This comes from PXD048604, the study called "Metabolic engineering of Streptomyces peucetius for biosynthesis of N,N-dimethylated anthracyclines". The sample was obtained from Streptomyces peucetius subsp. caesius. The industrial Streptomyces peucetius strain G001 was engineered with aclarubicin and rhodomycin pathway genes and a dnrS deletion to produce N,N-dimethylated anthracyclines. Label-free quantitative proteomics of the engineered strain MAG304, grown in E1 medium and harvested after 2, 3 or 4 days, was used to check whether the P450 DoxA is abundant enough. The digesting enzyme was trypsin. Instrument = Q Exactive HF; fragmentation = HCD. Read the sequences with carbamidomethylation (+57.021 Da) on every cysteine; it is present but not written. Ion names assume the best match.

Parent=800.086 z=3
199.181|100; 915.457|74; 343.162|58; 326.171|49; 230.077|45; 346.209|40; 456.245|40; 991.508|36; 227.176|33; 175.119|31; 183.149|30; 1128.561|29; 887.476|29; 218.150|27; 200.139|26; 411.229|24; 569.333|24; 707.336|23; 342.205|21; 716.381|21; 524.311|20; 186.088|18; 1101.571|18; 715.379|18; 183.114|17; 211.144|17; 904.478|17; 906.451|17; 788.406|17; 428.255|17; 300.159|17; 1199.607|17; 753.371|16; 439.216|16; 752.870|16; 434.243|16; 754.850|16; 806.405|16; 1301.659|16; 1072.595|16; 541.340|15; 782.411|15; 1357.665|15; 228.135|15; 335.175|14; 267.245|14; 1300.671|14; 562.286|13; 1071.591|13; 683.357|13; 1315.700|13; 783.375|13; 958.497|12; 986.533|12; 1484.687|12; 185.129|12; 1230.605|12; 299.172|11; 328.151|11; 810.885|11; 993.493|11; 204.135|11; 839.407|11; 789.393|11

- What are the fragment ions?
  [(199.181, "a2"), (200.139, "y2-H2O"), (218.150, "y2"), (227.176, "b2"), (326.171, "PLD internal"), (342.205, "b3"), (343.162, "IDN internal"), (346.209, "y4"), (439.216, "b4-NH3"), (456.245, "b4"), (562.286, "y6"), (569.333, "b5"), (752.870, "y16 2+"), (753.371, "y16 2+ M+1"), (904.478, "y10"), (906.451, "y19-H2O 2+"), (915.457, "y19 2+"), (991.508, "y11"), (1128.561, "y12"), (1199.607, "b11"), (1300.671, "y14"), (1357.665, "y15")]

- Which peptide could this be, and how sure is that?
  LIDNLPLDFGTAHSGTALTDGAAK - high
Probably mixed in: IADAEDVVQDAWLR, 2+, precursor 800.90. Ions: y1 175.119, b2 185.129, b3 300.159, y6 788.406, y7 887.476, y9 1101.571, y10 1230.605, y11 1301.659